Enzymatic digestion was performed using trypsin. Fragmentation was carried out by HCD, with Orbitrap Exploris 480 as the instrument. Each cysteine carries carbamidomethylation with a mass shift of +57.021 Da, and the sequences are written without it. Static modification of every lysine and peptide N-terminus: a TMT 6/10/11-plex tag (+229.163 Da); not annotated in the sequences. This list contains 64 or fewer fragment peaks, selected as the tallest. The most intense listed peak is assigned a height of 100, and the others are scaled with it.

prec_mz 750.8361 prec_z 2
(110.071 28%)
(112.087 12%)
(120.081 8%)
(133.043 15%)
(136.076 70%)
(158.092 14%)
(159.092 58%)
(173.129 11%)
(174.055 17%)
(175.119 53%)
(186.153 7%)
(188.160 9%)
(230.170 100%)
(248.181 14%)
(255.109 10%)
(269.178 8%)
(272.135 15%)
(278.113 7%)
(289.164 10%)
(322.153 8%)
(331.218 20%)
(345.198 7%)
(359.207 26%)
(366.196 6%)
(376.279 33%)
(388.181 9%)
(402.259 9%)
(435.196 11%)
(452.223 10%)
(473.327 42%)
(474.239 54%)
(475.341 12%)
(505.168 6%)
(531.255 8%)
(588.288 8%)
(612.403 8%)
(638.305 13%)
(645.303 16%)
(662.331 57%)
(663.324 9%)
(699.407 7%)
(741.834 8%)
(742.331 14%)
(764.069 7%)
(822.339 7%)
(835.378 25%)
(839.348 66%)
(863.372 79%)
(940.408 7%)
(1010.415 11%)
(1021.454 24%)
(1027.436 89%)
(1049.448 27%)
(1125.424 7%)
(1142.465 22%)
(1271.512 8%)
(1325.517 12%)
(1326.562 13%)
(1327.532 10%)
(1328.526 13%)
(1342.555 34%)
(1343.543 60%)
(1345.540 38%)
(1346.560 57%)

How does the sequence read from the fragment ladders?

The precursor at m/z 750.8361, charge 2+, has a neutral mass of 1499.658 Da.

We read the y series from the C-terminus, starting from water plus a proton (19.018):
y1 175.119: +156.101 = R
y2 289.164: +114.045 = N
y3 452.223: +163.059 = Y
y4 638.305: +186.082 = W
y? 1027.436: +389.131 = an unassigned stretch
y? 1142.465: +115.029 = D
End of the y ladder to MH+: 358.20 = E with the terminal +229.16

Beginning at a proton (1.007), read the b ions from the N-terminus:
b1 359.207: +358.200 = E with the terminal +229.16
b2 474.239: +115.032 = D
b3 531.255: +57.016 = G
b4 588.288: +57.033 = G
b5 645.303: +57.015 = G
b? 863.372: +218.069 = maybe A + M(+15.99), or M + S; order not shown
b? 1049.448: +186.076 = W
b? 1326.562: +277.114 = maybe N + Y; order not shown
Taking water and the last b ion from MH+ leaves 156.09 = R

These singly charged ions give only part of the sequence: EDGGG[218.069 Da]WYNR.

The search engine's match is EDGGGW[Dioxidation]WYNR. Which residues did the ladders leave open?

218.069 = W[Dioxidation] (calculated 218.069)
Total: 1499.663 Da calculated, 1499.658 Da from the precursor.

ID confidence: 90%
Ions assigned: 112.09 (Imm-R-NH3), 136.08 (Imm-Y), 158.09 (y1-NH3), 159.09 (Imm-W), 175.12 (y1), 230.17 (tag ion), 272.14 (y2-NH3), 278.11 (internal YN), 289.16 (y2), 331.22 (a1), 359.21 (b1), 435.20 (y3-NH3), 452.22 (y3), 474.24 (b2), 531.26 (b3), 588.29 (b4), 638.31 (y4), 645.30 (b5), 741.83 (precursor-H2O^2+), 742.33 (precursor-NH3^2+), 835.38 (a6), 839.35 (y5-NH3), 863.37 (b6), 1010.42 (y8-NH3), 1021.45 (a7), 1027.44 (y8), 1049.45 (b7), 1125.42 (y9-NH3), 1142.47 (y9), 1326.56 (b9)